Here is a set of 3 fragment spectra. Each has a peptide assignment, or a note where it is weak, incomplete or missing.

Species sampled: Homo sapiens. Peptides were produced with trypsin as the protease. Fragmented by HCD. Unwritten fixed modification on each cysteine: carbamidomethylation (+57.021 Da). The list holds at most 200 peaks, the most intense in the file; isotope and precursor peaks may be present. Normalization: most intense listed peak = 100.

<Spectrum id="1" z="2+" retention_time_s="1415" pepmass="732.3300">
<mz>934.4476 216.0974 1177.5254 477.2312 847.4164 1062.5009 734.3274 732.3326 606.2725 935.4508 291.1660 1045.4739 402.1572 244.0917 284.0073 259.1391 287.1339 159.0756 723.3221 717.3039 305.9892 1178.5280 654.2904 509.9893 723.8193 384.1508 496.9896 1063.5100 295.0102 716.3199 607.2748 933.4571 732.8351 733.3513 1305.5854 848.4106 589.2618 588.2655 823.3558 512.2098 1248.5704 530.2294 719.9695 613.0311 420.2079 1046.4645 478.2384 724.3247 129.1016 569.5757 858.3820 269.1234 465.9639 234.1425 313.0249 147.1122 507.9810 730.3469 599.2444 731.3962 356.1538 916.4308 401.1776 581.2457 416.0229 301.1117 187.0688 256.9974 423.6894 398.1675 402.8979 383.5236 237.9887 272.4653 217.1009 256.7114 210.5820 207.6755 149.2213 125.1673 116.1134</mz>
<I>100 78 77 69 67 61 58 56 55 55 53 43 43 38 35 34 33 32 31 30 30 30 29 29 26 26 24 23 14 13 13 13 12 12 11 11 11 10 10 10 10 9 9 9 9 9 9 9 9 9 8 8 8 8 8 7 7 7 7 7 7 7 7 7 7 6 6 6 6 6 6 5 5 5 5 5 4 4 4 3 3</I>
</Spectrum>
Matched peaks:
ion	m/z
y_1	147.1122
y_2	234.1425
y_3	291.1660
y_4	420.2079
y_5	477.2312
y_6	606.2725
y_7	734.3274
y_8	847.4164
y_9	934.4476
y_10	1062.5009
y_11	1177.5254
y_11++	589.2618
y_12	1248.5704
y_13	1305.5854
b_2	159.0756
b_3	216.0974
b_4	287.1339
b_5	402.1572
b_6	530.2294
b_8	730.3469
b_9	858.3820
y_1-H2O	129.1016
y_6-H2O	588.2655
y_7-H2O	716.3199
y_7-NH3	717.3039
y_9-H2O	916.4308
y_10-NH3	1045.4739
b_4-H2O	269.1234
b_5-H2O	384.1508
b_6-H2O	512.2098
b_7-H2O	599.2444
a_4	259.1391
p-H2O++	723.3221
p++	732.3326
AD internal	187.0688
DQ internal	244.0917
GGAD internal	301.1117
b_3 isotope	217.1009
y_5 isotope	478.2384
y_6 isotope	607.2748
p-H2O++ isotope	723.8193
p-H2O++ 2nd isotope	724.3247
p++ isotope	732.8351
y_9 isotope	935.4508
y_10 isotope	1063.5100
y_11 isotope	1178.5280
Peptide candidates:
  TGGADQSLQQ[Deamidated]GEGSK	strong, 90%
Observed mass: 1462.645 Da
Stretches of unproven order: T1-G2

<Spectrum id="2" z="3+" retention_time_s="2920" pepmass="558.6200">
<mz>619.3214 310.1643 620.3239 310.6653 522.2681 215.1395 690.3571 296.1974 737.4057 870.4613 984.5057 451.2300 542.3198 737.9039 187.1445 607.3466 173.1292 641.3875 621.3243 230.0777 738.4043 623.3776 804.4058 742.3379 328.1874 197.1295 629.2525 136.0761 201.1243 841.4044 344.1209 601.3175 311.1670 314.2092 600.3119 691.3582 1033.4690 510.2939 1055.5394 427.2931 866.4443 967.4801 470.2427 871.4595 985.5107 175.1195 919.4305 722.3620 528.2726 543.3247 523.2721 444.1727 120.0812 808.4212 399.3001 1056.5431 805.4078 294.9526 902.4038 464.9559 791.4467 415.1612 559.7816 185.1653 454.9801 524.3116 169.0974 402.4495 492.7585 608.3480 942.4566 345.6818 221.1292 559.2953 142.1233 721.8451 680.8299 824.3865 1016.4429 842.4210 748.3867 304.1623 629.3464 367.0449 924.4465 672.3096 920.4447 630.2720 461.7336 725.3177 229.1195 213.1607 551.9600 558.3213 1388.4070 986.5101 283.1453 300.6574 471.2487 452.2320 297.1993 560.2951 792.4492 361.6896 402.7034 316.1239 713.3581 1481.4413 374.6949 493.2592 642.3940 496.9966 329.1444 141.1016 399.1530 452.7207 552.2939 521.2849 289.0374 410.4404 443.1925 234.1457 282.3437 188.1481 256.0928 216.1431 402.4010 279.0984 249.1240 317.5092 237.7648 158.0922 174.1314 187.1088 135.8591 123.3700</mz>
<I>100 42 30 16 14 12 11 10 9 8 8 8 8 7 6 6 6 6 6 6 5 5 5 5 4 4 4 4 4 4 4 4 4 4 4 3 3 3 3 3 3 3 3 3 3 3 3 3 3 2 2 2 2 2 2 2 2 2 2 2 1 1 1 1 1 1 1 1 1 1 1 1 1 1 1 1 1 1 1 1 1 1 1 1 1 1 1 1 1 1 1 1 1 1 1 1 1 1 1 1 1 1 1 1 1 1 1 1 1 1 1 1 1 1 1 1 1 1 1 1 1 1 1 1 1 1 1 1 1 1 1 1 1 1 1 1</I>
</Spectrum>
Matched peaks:
ion	m/z
y_1	175.1195
y_2	304.1623
y_3	451.2300
y_4	522.2681
y_5	619.3214
y_5++	310.1643
y_6	690.3571
y_6++	345.6818
y_7	804.4058
y_7++	402.7034
y_8	919.4305
y_9	1033.4690
y_12++	680.8299
b_2	215.1395
b_3	314.2092
b_4	427.2931
b_5	542.3198
b_6	641.3875
b_8	870.4613
b_9	984.5057
b_10	1055.5394
y_1-NH3	158.0922
y_8-NH3	902.4038
y_9-NH3	1016.4429
y_12-NH3++	672.3096
y_13-NH3++	721.8451
b_2-H2O	197.1295
b_3-H2O	296.1974
b_5-H2O	524.3116
b_6-H2O	623.3776
b_9-NH3	967.4801
a_2	187.1445
a_4	399.3001
AP-CO internal	141.1016
AP internal	169.0974
TV-CO internal	173.1292
VL-CO internal	185.1653
TV internal	201.1243
VL internal	213.1607
LD internal	229.1195
ND internal	230.0777
VLD internal	328.1874
DVN internal	329.1444
NDN internal	344.1209
NDNA internal	415.1612
VNDN internal	443.1925
DVND internal	444.1727
Imm-F	120.0812
TV-CO internal isotope	174.1314
a_2 isotope	188.1481
b_2 isotope	216.1431
b_3-H2O isotope	297.1993
y_5++ isotope	310.6653
y_5++ 2nd isotope	311.1670
y_3 isotope	452.2320
y_4 isotope	523.2721
b_5 isotope	543.3247
y_5 isotope	620.3239
y_5 2nd isotope	621.3243
b_6 isotope	642.3940
y_6 isotope	691.3582
y_7 isotope	805.4078
b_8 isotope	871.4595
b_9 isotope	985.5107
b_9 2nd isotope	986.5101
b_10 isotope	1056.5431
Peptide candidates:
  ITVLDVNDNAPAFER	very strong, 99%
Observed mass: 1672.838 Da
Stretches of unproven order: I1-T2

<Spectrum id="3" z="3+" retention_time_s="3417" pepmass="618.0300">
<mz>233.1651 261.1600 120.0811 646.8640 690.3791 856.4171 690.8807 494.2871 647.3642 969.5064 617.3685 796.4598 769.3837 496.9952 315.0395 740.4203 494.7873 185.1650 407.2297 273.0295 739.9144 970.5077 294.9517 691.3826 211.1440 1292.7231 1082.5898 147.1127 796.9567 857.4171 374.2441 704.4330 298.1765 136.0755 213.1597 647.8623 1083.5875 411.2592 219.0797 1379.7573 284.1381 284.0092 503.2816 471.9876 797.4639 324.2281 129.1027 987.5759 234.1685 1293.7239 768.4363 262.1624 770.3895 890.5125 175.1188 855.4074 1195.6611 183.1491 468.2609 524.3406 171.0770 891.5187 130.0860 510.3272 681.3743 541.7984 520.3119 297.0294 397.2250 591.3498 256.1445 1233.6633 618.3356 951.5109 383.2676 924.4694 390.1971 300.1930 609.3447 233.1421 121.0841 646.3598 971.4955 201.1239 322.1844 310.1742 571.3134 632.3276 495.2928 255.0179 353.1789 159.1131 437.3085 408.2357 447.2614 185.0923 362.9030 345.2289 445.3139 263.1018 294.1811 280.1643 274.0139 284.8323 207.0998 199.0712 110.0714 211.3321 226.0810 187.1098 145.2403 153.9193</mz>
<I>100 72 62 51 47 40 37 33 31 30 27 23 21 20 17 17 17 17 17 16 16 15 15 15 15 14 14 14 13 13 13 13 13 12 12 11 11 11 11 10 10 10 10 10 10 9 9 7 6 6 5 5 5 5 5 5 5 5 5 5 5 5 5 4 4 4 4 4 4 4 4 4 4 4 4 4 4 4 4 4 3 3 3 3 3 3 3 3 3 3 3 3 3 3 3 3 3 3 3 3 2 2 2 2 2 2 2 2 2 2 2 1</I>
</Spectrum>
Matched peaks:
ion	m/z
y_1	147.1127
y_3	390.1971
y_4	503.2816
y_5	632.3276
y_6	769.3837
y_7	856.4171
y_8	969.5064
y_9	1082.5898
y_9++	541.7984
y_10	1195.6611
y_11	1292.7231
y_11++	646.8640
y_12	1379.7573
y_12++	690.3791
y_13++	739.9144
y_14++	796.4598
b_2	261.1600
b_3	374.2441
y_1-H2O	129.1027
y_1-NH3	130.0860
y_12-H2O++	681.3743
a_2	233.1651
VS-CO internal	159.1131
PL-CO internal	183.1491
SP internal	185.0923
LV-CO internal	185.1650
VS internal	187.1098
IS internal	201.1239
PL internal	211.1440
LV internal	213.1597
SPL-H2O internal	280.1643
SPL internal	298.1765
LVS internal	300.1930
PLI internal	324.2281
SPLI internal	411.2592
FLVS internal	447.2614
Imm-H	110.0714
Imm-F	120.0811
Imm-F isotope	121.0841
a_2 isotope	234.1685
b_2 isotope	262.1624
y_11++ isotope	647.3642
y_11++ 2nd isotope	647.8623
y_12++ isotope	690.8807
y_12++ 2nd isotope	691.3826
y_13++ isotope	740.4203
y_6 isotope	770.3895
y_14++ isotope	796.9567
y_14++ 2nd isotope	797.4639
y_7 isotope	857.4171
y_8 isotope	970.5077
y_9 isotope	1083.5875
y_11 isotope	1293.7239
Peptide candidates:
  LFLVSPLIISHEINQ[Deamidated]K	moderate, 65%
  LFLVSPLIISHEIN[Deamidated]QK	very weak, 25%
Observed mass: 1851.068 Da